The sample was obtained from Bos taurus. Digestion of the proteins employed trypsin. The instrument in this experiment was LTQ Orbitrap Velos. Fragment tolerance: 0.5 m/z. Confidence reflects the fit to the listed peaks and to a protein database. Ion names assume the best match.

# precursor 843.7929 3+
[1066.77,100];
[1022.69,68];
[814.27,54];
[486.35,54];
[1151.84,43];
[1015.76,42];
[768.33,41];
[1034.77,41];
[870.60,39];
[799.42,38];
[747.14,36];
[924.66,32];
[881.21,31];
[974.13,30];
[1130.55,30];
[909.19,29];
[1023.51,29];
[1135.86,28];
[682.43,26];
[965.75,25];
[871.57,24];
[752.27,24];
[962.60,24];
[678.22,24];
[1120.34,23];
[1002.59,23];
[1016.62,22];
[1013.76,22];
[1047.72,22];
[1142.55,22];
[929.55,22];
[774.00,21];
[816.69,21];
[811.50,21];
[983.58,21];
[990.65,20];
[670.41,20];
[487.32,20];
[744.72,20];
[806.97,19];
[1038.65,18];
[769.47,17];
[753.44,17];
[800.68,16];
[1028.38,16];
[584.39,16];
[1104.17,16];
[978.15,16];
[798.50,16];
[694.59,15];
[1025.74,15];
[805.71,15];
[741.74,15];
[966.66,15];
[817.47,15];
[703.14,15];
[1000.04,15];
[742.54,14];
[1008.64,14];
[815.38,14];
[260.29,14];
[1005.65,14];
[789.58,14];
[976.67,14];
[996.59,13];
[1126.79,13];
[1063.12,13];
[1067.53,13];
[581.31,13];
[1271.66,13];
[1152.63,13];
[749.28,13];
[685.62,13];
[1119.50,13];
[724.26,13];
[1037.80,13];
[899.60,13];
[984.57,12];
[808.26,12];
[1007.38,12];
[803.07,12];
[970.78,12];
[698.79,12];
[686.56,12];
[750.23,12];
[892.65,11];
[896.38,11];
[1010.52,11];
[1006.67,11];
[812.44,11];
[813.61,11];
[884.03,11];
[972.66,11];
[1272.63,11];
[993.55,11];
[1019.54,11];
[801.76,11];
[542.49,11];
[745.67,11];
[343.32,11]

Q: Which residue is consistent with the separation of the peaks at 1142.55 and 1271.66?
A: The gap is 129.11, which matches glutamate (E), residue mass 129.04.

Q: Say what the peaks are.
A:
260.29,y2 +LK
486.35,y4 +PE
670.41,y6 +AI
799.42,y7 +E
870.60,y8 +A
983.58,y9 +I
1130.55,y10 +M[Oxidation]
694.59,y12++ +EK
881.21,y15++ +PFE
924.66,y16++ +S
974.13,y17++ +V
1066.77,y19++ +GK
1151.84,y21++ +GI
768.33,y21+++
682.43,b7
1142.55,b11
1271.66,b12 +E
774.00,b14++ +KM[Oxidation]
1022.69,b19++
1135.86,b21++ +PE
996.59,b10-NH3
487.32,y4 iso1
871.57,y8 iso1
984.57,y9 iso1
1272.63,b12 iso1

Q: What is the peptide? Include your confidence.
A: NLGIGKVSPFEEKM[Oxidation]IAEAIPELK
Conf.: very strong

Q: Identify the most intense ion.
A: m/z 1066.77 represents y19++, namely the last 19 residues (GKVSPFEEKMIAEAIPELK), charge 2+.

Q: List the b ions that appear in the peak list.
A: b7, b11, b12, b14, b19 and b21.

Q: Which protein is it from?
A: Malate dehydrogenase, mitochondrial (MDH2, Q32LG3), residues 302 to 324.

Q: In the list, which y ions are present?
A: y2, y4, y6, y7, y8, y9, y10, y12, y15, y16, y17, y19 and y21.